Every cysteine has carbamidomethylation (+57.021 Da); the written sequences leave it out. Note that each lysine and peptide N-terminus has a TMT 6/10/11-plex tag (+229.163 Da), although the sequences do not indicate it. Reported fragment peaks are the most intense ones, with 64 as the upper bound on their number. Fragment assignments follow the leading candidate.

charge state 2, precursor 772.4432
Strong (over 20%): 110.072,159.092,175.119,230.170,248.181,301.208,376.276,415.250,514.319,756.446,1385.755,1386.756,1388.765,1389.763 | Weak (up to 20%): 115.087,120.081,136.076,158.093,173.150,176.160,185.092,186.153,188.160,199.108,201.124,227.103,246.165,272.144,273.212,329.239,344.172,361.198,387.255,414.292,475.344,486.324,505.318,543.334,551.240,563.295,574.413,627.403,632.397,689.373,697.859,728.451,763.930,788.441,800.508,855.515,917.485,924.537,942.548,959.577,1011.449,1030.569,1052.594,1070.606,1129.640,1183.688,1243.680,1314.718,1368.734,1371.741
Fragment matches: 175.119 is y1 +R | 361.198 is y2 +W | 689.373 is y5 +SQL | 788.441 is y6 +V | 917.485 is y7 +E | 1030.569 is y8 +L | 1129.640 is y9 +V | 1243.680 is y10 +N | 301.208 is b1 +A | 415.250 is b2 +N | 514.319 is b3 +V | 627.403 is b4 +L | 756.446 is b5 +E | 855.515 is b6 +V | 942.548 is b7 +S | 1070.606 is b8 +Q | 1183.688 is b9 +L | 158.093 is y1-NH3 | 344.172 is y2-NH3 | 924.537 is b7-H2O | 1052.594 is b8-H2O | 273.212 is a1 | 387.255 is a2 | 486.324 is a3 | 728.451 is a5 | 763.930 is prec-NH3++ | 159.092 is W immonium | 230.170 is intact tag
Putative peptide: ANVLEVSQLWR
How sure: very high
Close rivals: n/a
Monoisotopic mass: 1542.8721 Da; Intensity explained: 53%; Bonds covered: 10 of 10; Protein match: 3-isopropylmalate dehydrogenase (leuB, Q31N34); Protein positions: 195-205; Taxon: Synechococcus elongatus; Observed mass: 1542.872 Da

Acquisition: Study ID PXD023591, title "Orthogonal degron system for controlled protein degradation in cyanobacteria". Sample species: Synechococcus elongatus PCC 7942 = FACHB-805. Conditions of this sample: strain: PCC 7942; method: TMT labelling, nanoLC-MS/MS Q Exactive HF-X, HCD DDA; mixed conditions: uninduced, 2 h induced, 4 h induced degron system (3 replicates each). Proteolysis: trypsin.